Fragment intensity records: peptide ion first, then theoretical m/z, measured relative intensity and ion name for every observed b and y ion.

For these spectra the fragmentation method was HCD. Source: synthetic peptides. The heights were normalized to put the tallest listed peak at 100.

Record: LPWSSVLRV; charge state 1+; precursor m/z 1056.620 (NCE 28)
274.187 11 y2
571.287 16 b5
670.356 52 b6
783.440 24 b7
846.483 11 y7
939.541 100 b8

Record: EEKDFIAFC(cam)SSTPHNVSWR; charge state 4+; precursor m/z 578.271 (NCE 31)
175.119 17 y1
259.092 2 b2
361.198 5 y2
387.187 2 b3
399.704 31 y6^2
444.203 8 y11^3
448.230 100 y3
493.226 6 y12^3
498.754 10 y8^2
502.214 9 b4
542.270 11 y9^2
547.299 15 y4
585.786 46 y10^2
649.283 20 b5
657.787 4 b11^2
661.342 38 y5
665.802 49 y11^2
739.336 18 y12^2
762.367 10 b6
798.401 19 y6
833.404 12 b7
895.453 76 y7
996.501 8 y8
1083.533 9 y9

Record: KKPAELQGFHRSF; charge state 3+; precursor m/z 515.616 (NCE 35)
129.102 100 b2^2
166.086 4 y1
253.118 2 y2
257.197 20 b2
273.643 6 y4^2
334.211 3 b6^2
347.177 3 y5^2
375.688 4 y6^2
398.240 1 b7^2
409.219 15 y3
439.717 3 y7^2
496.259 6 y8^2
500.285 1 b9^2
546.278 24 y4
554.330 4 b5
560.780 7 y9^2
596.299 14 y10^2
644.825 99 y11^2
667.414 3 b6
693.347 10 y5
708.873 12 y12^2
750.368 46 y6
795.472 1 b7
878.427 22 y7
991.511 11 y8
1120.553 8 y9
1191.591 6 y10
1288.643 1 y11

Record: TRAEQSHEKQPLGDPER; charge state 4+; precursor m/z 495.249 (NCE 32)
175.119 11 y1
201.111 10 y3^2
229.622 1 b4^2
258.156 1 b2
258.624 1 y4^2
287.135 1 y5^2
293.651 1 b5^2
304.162 3 y2
329.193 1 b3
337.167 1 b6^2
356.512 1 b9^3
390.203 1 y10^3
392.203 15 y7^2
399.199 4 b10^3
401.214 100 y3
405.696 7 b7^2
431.550 35 b11^3
435.890 2 y11^3
458.236 6 b4
464.900 1 y12^3
469.244 18 b12^3
470.218 13 b8^2
488.251 2 b13^3
507.587 1 y13^3
516.241 7 y4
520.280 1 y9^2
526.594 14 b14^3
534.265 24 b9^2
558.945 1 b15^3
573.263 76 y5
584.801 2 y10^2
586.294 5 b5
598.294 39 b10^2
601.959 1 b16^3
646.821 2 b11^2
653.331 2 y11^2
673.326 6 b6
686.347 10 y6
696.847 1 y12^2
703.363 1 b12^2
731.873 2 b13^2
783.400 9 y7
789.387 2 b14^2
810.385 3 b7
939.428 3 b8
1067.523 1 b9
1195.581 1 b10

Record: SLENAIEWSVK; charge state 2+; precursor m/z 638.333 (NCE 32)
147.113 48 y1
201.123 100 b2
246.181 20 y2
330.166 16 b3
333.213 53 y3
515.246 26 b5
519.293 55 y4
648.335 71 y5
761.419 73 y6
832.456 45 y7
946.499 67 y8
1075.542 67 y9

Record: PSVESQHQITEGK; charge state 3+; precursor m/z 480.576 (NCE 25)
147.113 7 y1
185.092 19 b2
204.134 33 y2
284.160 3 b3
333.177 3 y3
338.187 2 y6^2
383.180 15 b7^2
406.717 12 y7^2
413.203 6 b4
434.225 12 y4
447.209 23 b8^2
500.235 2 b5
503.751 7 b9^2
514.262 15 y9^2
547.309 16 y5
554.275 8 b10^2
578.783 21 y10^2
618.796 15 b11^2
628.318 52 y11^2
647.307 4 b12^2
671.833 100 y12^2
675.367 14 y6
765.353 3 b7
812.426 5 y7
1027.517 2 y9
1156.559 1 y10

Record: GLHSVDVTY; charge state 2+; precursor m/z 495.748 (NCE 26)
171.113 1 b2
182.081 100 y1
283.129 49 y2
305.153 1 b6^2
308.172 5 b3
354.687 3 b7^2
395.204 5 b4
405.211 13 b8^2
494.272 7 b5
609.299 25 b6
708.367 62 b7
809.415 46 b8

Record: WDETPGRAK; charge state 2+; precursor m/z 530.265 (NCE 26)
147.113 3 y1
302.114 31 b2
379.711 16 y7^2
431.156 17 b3
431.272 2 y4
437.225 12 y8^2
528.325 100 y5
532.204 14 b4
629.373 32 y6
758.416 56 y7
873.442 41 y8
913.416 2 b8

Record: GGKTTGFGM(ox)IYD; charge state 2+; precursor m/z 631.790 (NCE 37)
134.045 21 y1
243.145 15 b3
297.108 100 y2
344.193 12 b4
353.680 9 b8^2
410.192 4 y3
445.241 11 b5
502.262 15 b6
649.330 17 b7
706.352 72 b8
853.387 57 b9
966.471 18 b10